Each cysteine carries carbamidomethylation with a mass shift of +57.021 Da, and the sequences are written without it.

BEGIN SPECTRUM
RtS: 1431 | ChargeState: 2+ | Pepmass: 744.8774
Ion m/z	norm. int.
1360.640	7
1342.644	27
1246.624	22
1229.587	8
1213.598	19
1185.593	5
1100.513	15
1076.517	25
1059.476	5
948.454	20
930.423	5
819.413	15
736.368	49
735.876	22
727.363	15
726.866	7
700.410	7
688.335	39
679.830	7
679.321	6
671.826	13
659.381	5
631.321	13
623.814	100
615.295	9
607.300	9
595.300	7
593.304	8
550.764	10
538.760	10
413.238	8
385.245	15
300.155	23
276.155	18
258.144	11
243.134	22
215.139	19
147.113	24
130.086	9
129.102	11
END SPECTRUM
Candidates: {"IEGLQECRNLEK": 0.99}
Modifications: only the fixed ones; Molecular formula: C61H105N19O22S; Theoretical neutral mass: 1487.7402 Da; Intensity explained: 90%; Order taken from the database: R8-N9
Peak assignments: 129.102: y1-H2O; 130.086: y1-NH3; 147.113: y1; 215.139: a2; 243.134: b2; 258.144: y2-H2O; 276.155: y2; 300.155: b3; 385.245: a4; 413.238: b4; 538.760: y8++; 550.764: b9++; 595.300: y9++; 607.300: b10++; 615.295: y10-NH3++; 623.814: y10++; 659.381: y5; 671.826: b11++; 679.321: y11-H2O++; 679.830: y11-NH3++; 688.335: y11++; 735.876: prec-H2O++; 736.368: prec-NH3++; 819.413: y6; 948.454: y7; 1059.476: y8-NH3; 1076.517: y8; 1100.513: b9; 1213.598: b10; 1229.587: y10-NH3; 1246.624: y10; 1342.644: b11

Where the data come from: Fragmentation by HCD. No biological sample was used; the peptides were synthesised.